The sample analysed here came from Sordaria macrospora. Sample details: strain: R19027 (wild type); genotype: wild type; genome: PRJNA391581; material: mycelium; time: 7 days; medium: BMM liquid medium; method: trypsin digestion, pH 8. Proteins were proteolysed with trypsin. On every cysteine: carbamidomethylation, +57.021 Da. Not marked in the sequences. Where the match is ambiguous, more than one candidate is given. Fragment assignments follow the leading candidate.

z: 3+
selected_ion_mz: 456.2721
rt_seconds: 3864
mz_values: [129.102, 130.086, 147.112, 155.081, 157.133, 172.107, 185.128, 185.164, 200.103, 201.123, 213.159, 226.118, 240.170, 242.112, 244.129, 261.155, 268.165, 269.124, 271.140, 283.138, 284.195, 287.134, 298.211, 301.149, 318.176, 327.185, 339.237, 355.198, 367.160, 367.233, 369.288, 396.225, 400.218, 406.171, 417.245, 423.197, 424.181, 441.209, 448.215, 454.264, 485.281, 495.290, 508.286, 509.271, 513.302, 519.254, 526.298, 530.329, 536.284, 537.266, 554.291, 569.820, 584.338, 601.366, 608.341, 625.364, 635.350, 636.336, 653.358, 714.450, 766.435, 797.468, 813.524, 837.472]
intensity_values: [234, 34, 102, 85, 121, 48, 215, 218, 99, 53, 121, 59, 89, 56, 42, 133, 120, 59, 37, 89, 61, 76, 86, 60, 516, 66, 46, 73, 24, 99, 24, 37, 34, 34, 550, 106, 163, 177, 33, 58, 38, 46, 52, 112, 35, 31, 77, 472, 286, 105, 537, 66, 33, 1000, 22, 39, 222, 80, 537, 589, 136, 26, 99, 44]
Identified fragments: 147.11 is y1; 261.16 is y2; 318.18 is y3; 417.25 is y4; 530.33 is y5; 601.37 is y6; 714.45 is y7; 813.52 is y8; 200.10 is b2; 287.13 is b3; 441.21 is b5; 554.29 is b6; 653.36 is b7; 129.10 is y1-H2O; 130.09 is y1-NH3; 244.13 is y2-NH3; 301.15 is y3-NH3; 400.22 is y4-NH3; 513.30 is y5-NH3; 584.34 is y6-NH3; 269.12 is b3-H2O; 367.16 is b4-NH3; 423.20 is b5-H2O; 424.18 is b5-NH3; 536.28 is b6-H2O; 537.27 is b6-NH3; 635.35 is b7-H2O; 636.34 is b7-NH3; 172.11 is a2; 526.30 is a6; 625.36 is a7; 155.08 is int(PG); 157.13 is int(IA-CO); 185.13 is int(IA); 185.16 is int(IV-CO); 213.16 is int(IV); 242.11 is int(SPG); 268.17 is int(PGI); 271.14 is int(VGN); 284.20 is int(VIA); 298.21 is int(IAL); 355.20 is int(SPGI); 367.23 is int(PGIV)
Likeliest peptide: QASPGIVIALVGNK [0.99]
Modified residues: none
Elemental formula: C61H107N17O18
Calculated monoisotopic mass: 1365.7980 Da
Share of listed intensity explained: 87%
Organism: Sordaria macrospora
Precursor neutral mass: 1365.794 Da
Stretches of unproven order: Q1-A2, P4-G5